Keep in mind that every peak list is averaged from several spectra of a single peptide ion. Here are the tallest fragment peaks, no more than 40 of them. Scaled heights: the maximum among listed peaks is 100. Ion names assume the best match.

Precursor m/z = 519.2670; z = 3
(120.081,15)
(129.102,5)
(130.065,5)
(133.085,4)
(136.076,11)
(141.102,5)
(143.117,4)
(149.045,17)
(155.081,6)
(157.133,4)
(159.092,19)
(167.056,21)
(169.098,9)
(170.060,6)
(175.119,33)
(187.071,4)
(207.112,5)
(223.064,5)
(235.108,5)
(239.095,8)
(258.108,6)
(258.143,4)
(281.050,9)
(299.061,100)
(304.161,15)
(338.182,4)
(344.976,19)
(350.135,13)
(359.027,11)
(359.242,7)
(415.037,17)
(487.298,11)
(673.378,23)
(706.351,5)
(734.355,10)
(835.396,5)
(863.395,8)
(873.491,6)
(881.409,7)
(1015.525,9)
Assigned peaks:
- 175.119: y(1)
- 359.242: y(3)
- 487.298: y(4)
- 673.378: y(5)
- 873.491: y(7)
- 258.108: b(3)
- 159.092: imm W
Proposed peptide: AGEAAGPESIWQAIR [high, 90%]
Molecular formula: C68H106N20O22
Calculated monoisotopic mass: 1554.7791 Da
Intensity explained: 22%

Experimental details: The sample originates from Escherichia coli. Fragmentation by HCD.